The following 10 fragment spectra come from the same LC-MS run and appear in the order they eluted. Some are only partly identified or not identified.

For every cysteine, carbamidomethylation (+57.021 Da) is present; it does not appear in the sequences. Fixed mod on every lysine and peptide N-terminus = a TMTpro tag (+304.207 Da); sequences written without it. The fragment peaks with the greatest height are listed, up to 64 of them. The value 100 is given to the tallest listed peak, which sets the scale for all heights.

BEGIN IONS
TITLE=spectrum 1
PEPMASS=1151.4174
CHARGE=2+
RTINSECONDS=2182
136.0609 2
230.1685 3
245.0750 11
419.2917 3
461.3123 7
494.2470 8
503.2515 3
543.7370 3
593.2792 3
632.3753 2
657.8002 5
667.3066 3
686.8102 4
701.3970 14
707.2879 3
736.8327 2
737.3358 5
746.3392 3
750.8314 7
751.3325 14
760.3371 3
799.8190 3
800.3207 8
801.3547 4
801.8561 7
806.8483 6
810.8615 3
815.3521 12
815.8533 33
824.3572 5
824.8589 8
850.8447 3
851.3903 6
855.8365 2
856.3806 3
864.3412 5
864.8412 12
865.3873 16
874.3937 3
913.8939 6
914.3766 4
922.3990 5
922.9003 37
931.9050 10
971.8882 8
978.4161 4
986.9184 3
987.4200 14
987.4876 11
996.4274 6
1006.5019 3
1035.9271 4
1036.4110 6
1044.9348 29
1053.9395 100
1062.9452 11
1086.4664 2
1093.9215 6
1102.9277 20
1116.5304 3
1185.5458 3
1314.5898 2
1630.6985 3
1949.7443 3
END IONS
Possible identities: unknown
Neutral mass: 2300.820 Da

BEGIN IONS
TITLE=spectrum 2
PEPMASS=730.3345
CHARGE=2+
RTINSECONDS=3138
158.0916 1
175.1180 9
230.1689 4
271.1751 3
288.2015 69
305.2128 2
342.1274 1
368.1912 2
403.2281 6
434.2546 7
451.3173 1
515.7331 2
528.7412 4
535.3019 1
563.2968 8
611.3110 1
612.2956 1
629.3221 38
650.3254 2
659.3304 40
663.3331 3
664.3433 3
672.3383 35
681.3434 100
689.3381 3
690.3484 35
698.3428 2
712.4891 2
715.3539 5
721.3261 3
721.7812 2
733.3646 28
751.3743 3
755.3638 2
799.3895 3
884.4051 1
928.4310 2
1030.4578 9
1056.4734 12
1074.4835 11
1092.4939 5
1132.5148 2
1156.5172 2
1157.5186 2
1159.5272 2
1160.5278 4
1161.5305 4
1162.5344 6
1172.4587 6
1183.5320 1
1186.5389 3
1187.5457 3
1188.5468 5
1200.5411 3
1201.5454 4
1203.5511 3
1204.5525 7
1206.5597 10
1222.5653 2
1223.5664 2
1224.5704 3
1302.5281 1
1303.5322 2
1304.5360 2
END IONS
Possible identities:
- EETS(ph)PEDLR [99%]
Calculated mass: 1458.6564 Da
Neutral mass: 1458.654 Da
Residues whose order the peaks leave open: P5-E6
Peak identities: 681.3434 (prec-H3PO4(2+)) | 288.2015 (y2) | 629.3221 (y5) | 733.3646 (b4-H3PO4) | 1074.4835 (b7-H3PO4) | 175.1180 (y1) | 563.2968 (b2) | 434.2546 (b1) | 1172.4587 (b7) | 403.2281 (y3) | 721.3261 (prec-H2O(2+)) | 664.3433 (b3) | 799.3895 (y7-H3PO4) | 271.1751 (y2-NH3) | 698.3428 (y6-H3PO4) | 305.2128 (intact tag) | 928.4310 (y8-H3PO4) | 612.2956 (y5-NH3) | 342.1274 (internal-PED) | 158.0916 (y1-NH3) | 611.3110 (y5-H2O) | 535.3019 (a2)

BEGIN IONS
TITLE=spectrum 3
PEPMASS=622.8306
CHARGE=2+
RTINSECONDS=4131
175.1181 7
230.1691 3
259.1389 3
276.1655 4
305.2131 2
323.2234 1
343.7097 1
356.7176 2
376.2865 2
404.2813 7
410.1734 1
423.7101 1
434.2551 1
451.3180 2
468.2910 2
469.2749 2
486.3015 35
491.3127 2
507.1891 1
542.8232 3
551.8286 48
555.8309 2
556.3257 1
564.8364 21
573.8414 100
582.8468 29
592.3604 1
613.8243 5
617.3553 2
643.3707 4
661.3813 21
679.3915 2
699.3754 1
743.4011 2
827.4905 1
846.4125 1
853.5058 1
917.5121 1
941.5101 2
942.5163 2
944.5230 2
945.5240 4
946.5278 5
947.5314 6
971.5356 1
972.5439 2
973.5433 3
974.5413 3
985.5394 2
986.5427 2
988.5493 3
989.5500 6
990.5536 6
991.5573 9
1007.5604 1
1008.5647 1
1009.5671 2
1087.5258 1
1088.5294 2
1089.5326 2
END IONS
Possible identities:
- VSTS(ph)PLTR [99%]
Calculated mass: 1243.6498 Da
Neutral mass: 1243.647 Da
Residues whose order the peaks leave open: P5-L6
Peak identities: 573.8414 (prec-H3PO4(2+)) | 486.3015 (y4) | 661.3813 (b4-H3PO4) | 404.2813 (b1) | 175.1181 (y1) | 613.8243 (prec-H2O(2+)) | 276.1655 (y2) | 259.1389 (y2-NH3) | 743.4011 (y7-H3PO4) | 491.3127 (b2) | 305.2131 (intact tag) | 376.2865 (a1) | 469.2749 (y4-NH3) | 468.2910 (y4-H2O) | 592.3604 (b3)

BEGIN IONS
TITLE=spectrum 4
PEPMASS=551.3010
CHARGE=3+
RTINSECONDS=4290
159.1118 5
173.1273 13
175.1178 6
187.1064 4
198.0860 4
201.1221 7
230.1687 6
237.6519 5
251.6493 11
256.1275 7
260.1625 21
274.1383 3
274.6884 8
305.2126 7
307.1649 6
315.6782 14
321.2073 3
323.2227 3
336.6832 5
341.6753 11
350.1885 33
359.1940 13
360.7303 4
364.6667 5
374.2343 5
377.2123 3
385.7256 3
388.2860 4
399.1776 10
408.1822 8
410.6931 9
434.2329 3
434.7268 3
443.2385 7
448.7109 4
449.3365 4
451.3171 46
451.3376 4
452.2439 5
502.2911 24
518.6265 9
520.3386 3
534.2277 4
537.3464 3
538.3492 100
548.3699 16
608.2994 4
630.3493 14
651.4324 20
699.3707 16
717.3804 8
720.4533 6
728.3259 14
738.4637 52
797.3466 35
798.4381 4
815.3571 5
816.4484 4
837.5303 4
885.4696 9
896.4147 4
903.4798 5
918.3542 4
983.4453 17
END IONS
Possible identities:
- S(ph)QQSVSLSK [99%]
Calculated mass: 1650.8839 Da
Neutral mass: 1650.881 Da
Residues whose order the peaks leave open: S1-Q3
Peak identities: 538.3492 (y2) | 738.4637 (y4) | 451.3171 (y1) | 797.3466 (b4-H2O) | 502.2911 (b2-H3PO4) | 651.4324 (y3) | 983.4453 (b6-H2O) | 728.3259 (b3) | 630.3493 (b3-H3PO4) | 173.1273 (internal-SL-CO) | 717.3804 (b4-H3PO4) | 256.1275 (internal-SVS-H2O) | 305.2126 (intact tag) | 201.1221 (internal-SL) | 720.4533 (y4-H2O) | 903.4798 (b6-H3PO4) | 815.3571 (b4) | 159.1118 (internal-SV-CO) | 896.4147 (b5-H2O) | 837.5303 (y5) | 187.1064 (internal-SV) | 816.4484 (b5-H3PO4) | 360.7303 (y4-H2O(2+)) | 520.3386 (y2-H2O) | 274.1383 (internal-SVS)

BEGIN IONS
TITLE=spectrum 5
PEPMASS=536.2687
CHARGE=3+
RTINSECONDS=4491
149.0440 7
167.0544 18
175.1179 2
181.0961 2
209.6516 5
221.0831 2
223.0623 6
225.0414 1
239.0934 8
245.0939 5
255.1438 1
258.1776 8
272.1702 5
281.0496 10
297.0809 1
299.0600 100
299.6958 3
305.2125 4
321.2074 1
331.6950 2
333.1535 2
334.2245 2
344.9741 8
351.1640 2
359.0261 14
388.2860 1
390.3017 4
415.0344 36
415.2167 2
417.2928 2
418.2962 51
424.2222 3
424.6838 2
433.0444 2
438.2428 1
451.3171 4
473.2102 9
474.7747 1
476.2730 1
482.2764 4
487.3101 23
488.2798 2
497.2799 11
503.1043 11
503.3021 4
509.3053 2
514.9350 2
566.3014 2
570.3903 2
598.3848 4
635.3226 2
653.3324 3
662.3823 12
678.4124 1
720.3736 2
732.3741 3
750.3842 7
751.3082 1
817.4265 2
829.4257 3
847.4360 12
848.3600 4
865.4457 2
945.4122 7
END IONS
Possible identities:
- IPM(ox)PPSS(ph)PQPR [90%]
- IPM(ox)PPS(ph)SPQPR [10%]
Calculated mass: 1605.7911 Da
Neutral mass: 1605.784 Da
Residues whose order the peaks leave open: P2-M3, S6-S7, P8-Q9
Peak identities, assuming the first: 418.2962 (b1) | 847.4360 (y8-H3PO4) | 662.3823 (b3) | 497.2799 (y4) | 473.2102 (y8(2+)) | 750.3842 (y7-H3PO4) | 945.4122 (y8) | 272.1702 (y2) | 390.3017 (a1) | 598.3848 (b3-CH4SO) | 305.2125 (intact tag) | 848.3600 (y7) | 653.3324 (y6-H3PO4) | 424.2222 (y8-H3PO4(2+)) | 514.9350 (prec-CH4SO(3+)) | 424.6838 (y7(2+)) | 566.3014 (y5-H3PO4) | 175.1179 (y1) | 255.1438 (y2-NH3) | 751.3082 (y6)

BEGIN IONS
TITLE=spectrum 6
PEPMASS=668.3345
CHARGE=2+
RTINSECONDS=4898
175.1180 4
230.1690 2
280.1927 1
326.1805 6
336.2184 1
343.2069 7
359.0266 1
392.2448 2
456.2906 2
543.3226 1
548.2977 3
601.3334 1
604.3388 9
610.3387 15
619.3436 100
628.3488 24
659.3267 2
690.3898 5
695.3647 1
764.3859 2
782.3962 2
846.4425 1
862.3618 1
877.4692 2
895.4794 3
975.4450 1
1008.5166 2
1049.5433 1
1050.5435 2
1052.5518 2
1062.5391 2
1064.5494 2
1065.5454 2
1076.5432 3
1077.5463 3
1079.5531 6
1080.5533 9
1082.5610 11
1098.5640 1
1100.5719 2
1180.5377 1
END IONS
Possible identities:
- SSS(ph)FSLPAR [55%]
- SS(ph)SFSLPAR [40%]
Neutral mass: 1334.654 Da
Peak identities, assuming the first: 619.3436 (prec-H3PO4(2+)) | 343.2069 (y3) | 326.1805 (y3-NH3) | 690.3898 (y6) | 175.1180 (y1) | 895.4794 (b6-H3PO4) | 548.2977 (b3-H3PO4) | 456.2906 (y4) | 782.3962 (b5-H3PO4) | 659.3267 (prec-H2O(2+)) | 392.2448 (b1) | 975.4450 (b6-H2O) | 543.3226 (y5) | 862.3618 (b5-H2O) | 695.3647 (b4-H3PO4) | 846.4425 (y8-H3PO4)

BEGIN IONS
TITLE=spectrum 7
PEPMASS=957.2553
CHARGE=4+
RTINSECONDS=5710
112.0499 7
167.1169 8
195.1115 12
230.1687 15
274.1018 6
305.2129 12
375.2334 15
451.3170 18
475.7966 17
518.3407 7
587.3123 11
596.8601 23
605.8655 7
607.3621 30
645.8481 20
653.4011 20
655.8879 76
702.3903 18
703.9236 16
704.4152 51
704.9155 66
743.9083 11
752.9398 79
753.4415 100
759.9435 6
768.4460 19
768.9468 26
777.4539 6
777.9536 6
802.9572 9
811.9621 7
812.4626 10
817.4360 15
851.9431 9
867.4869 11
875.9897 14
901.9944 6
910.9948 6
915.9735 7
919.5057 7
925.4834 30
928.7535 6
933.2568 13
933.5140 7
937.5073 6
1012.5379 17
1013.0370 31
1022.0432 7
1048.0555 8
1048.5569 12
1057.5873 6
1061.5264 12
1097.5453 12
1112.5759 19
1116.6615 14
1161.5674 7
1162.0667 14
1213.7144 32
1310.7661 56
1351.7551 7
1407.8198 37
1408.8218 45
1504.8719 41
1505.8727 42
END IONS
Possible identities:
- S(ph)KGSLEITESQSADAEPPPPPKPDLSR [80%]
- SKGS(ph)LEITESQSADAEPPPPPKPDLSR [15%]
Neutral mass: 3824.992 Da
Peak identities, assuming the first: 753.4415 (y11(2+)+i) | 752.9398 (y11(2+)) | 655.8879 (y9(2+)) | 704.9155 (y10(2+)+i) | 1310.7661 (y9) | 704.4152 (y10(2+)) | 1408.8218 (y10+i) | 1505.8727 (y11+i) | 1504.8719 (y11) | 1407.8198 (y10) | 1213.7144 (y8) | 1013.0370 (b14-H3PO4(2+)+i) | 607.3621 (y8(2+)) | 768.9468 (b9-H3PO4(2+)+i) | 596.8601 (b6-H3PO4(2+)) | 645.8481 (b6(2+)) | 653.4011 (b7-H3PO4(2+)) | 768.4460 (b9-H3PO4(2+)) | 1112.5759 (b16-H3PO4(2+)) | 702.3903 (b7(2+)) | 1012.5379 (b14-H3PO4(2+)) | 475.7966 (b4-H3PO4(2+)) | 703.9236 (b8-H3PO4(2+)) | 375.2334 (y3) | 817.4360 (b9(2+)) | 875.9897 (b11-H3PO4(2+)) | 1162.0667 (b16(2+)+i) | 1116.6615 (y7) | 1061.5264 (b14(2+)) | 305.2129 (intact tag) | 195.1115 (internal-PP) | 1048.5569 (b4) | 743.9083 (b8-H2O(2+)) | 587.3123 (y5) | 812.4626 (b10-H3PO4(2+)+i) | 851.9431 (b10-H2O(2+)) | 1048.0555 (b15-H3PO4(2+)) | 167.1169 (internal-PP-CO) | 1161.5674 (b16(2+)) | 915.9735 (b11-H2O(2+)) | 919.5057 (b12-H3PO4(2+)) | 811.9621 (b10-H3PO4(2+)) | 274.1018 (internal-SAD)

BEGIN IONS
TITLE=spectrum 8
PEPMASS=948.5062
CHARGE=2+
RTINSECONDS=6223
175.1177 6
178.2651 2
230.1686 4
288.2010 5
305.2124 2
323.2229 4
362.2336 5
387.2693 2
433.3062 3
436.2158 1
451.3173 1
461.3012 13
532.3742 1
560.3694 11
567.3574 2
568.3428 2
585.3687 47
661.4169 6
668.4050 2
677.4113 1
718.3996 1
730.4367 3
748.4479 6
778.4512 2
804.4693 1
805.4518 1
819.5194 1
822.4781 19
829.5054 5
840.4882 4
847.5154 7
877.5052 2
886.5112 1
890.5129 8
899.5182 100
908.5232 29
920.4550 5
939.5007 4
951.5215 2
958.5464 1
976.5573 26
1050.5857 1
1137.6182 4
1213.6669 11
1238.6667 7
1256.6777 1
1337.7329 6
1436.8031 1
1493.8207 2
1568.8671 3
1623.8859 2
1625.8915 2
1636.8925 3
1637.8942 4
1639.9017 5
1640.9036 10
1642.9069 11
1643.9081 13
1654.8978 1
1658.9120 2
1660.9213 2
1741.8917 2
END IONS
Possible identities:
- GVVTSVEPGT(ph)PTVLR [99%]
Calculated mass: 1895.0090 Da
Neutral mass: 1894.998 Da
Residues whose order the peaks leave open: P8-T10, P11-T12
Peak identities: 899.5182 (prec-H3PO4(2+)) | 585.3687 (y5) | 976.5573 (b7) | 822.4781 (y8-H3PO4) | 461.3012 (b2) | 1213.6669 (b10-H3PO4) | 560.3694 (b3) | 1238.6667 (y12-H3PO4) | 847.5154 (b6) | 1337.7329 (y13-H3PO4) | 661.4169 (b4) | 175.1177 (y1) | 748.4479 (b5) | 288.2010 (y2) | 362.2336 (b1) | 920.4550 (y8) | 829.5054 (b6-H2O) | 1137.6182 (y11-H3PO4) | 939.5007 (prec-H2O(2+)) | 433.3062 (a2) | 730.4367 (b5-H2O) | 951.5215 (y9-H3PO4) | 567.3574 (y5-H2O) | 668.4050 (y6-H3PO4) | 568.3428 (y5-NH3) | 305.2124 (intact tag) | 387.2693 (y3) | 1050.5857 (y10-H3PO4) | 819.5194 (a6) | 1436.8031 (y14-H3PO4) | 958.5464 (b7-H2O) | 532.3742 (a3)

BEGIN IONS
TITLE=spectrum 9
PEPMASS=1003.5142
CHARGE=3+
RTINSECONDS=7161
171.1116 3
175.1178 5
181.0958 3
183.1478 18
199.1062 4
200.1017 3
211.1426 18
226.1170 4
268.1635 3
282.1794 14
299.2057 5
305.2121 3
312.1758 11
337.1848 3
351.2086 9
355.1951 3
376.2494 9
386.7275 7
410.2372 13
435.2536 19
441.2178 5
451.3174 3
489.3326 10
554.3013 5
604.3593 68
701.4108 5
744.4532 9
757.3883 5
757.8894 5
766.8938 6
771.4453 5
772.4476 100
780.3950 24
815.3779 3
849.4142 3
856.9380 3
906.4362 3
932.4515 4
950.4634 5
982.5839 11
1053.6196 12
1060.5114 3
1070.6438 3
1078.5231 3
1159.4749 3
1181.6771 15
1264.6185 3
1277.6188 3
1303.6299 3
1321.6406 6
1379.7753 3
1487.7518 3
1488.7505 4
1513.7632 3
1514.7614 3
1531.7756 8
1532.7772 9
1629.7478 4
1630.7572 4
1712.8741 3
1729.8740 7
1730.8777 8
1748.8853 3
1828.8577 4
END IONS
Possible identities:
- ALDPAPLAQPTPLGSVQTS(ph)PELEHR [95%]
Calculated mass: 3007.5341 Da
Neutral mass: 3007.521 Da
Residues whose order the peaks leave open: P6-L7, P10-T11, P12-S19, P20-E21
Peak identities: 772.4476 (b5) | 604.3593 (b3) | 780.3950 (y6) | 211.1426 (internal-PL) | 183.1478 (internal-PL-CO) | 1181.6771 (b9) | 282.1794 (internal-APL) | 410.2372 (internal-PLAQ) | 1053.6196 (b8) | 312.1758 (y2) | 982.5839 (b7) | 489.3326 (b2) | 1532.7772 (y14-H3PO4+i) | 744.4532 (a5) | 376.2494 (b1) | 1730.8777 (y16-H3PO4+i) | 1531.7756 (y14-H3PO4) | 1729.8740 (y16-H3PO4) | 1321.6406 (y12-H3PO4) | 554.3013 (y4) | 950.4634 (y8-H3PO4) | 175.1178 (y1) | 701.4108 (b4) | 441.2178 (y3) | 1630.7572 (y14+i) | 199.1062 (internal-PT) | 1629.7478 (y14) | 226.1170 (internal-QP) | 171.1116 (internal-LG) | 849.4142 (y7-H3PO4) | 815.3779 (y14(2+)) | 268.1635 (internal-PLG) | 1379.7753 (b11) | 355.1951 (internal-PLGS) | 1078.5231 (y9-H3PO4) | 181.0958 (internal-PT-H2O) | 305.2121 (intact tag) | 1159.4749 (y9-NH3) | 1264.6185 (y11-H3PO4) | 200.1017 (internal-AQ)

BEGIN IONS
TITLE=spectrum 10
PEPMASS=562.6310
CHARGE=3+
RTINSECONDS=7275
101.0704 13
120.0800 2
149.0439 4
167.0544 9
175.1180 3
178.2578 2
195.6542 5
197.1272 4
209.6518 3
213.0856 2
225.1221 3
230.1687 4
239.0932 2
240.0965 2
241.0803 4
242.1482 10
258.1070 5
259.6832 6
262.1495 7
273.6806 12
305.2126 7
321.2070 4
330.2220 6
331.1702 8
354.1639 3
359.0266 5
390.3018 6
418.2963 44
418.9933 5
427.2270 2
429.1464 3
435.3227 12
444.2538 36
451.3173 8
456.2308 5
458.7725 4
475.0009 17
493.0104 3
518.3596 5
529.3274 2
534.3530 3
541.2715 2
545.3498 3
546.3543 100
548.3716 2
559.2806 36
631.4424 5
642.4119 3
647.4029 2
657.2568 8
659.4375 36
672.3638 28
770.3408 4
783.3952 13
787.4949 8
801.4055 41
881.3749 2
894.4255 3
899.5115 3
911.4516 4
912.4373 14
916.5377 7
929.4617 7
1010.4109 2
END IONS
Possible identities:
- LQLQELDLS(ph)SR [95%]
Calculated mass: 1684.8722 Da
Neutral mass: 1684.871 Da
Residues whose order the peaks leave open: D7-L8
Peak identities: 546.3543 (b2) | 418.2963 (b1) | 801.4055 (y7-H3PO4) | 444.2538 (y4-H3PO4) | 659.4375 (b3) | 559.2806 (y5-H3PO4) | 672.3638 (y6-H3PO4) | 101.0704 (immonium Q) | 242.1482 (internal-QL) | 787.4949 (b4) | 331.1702 (y3-H3PO4) | 657.2568 (y5) | 262.1495 (y2) | 929.4617 (y8-H3PO4) | 305.2126 (intact tag) | 916.5377 (b5) | 390.3018 (a1) | 518.3596 (a2) | 631.4424 (a3) | 258.1070 (internal-QE) | 770.3408 (y6) | 175.1180 (y1) | 429.1464 (y3) | 642.4119 (b3-NH3) | 899.5115 (b5-NH3) | 1010.4109 (y8-NH3) | 240.0965 (internal-QE-H2O) | 881.3749 (y7-H2O) | 529.3274 (b2-NH3)

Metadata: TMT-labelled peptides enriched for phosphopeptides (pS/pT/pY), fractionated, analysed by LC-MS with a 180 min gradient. Sample details: fraction: 1. Proteins were digested with trypsin. The experiment used HCD for fragmentation.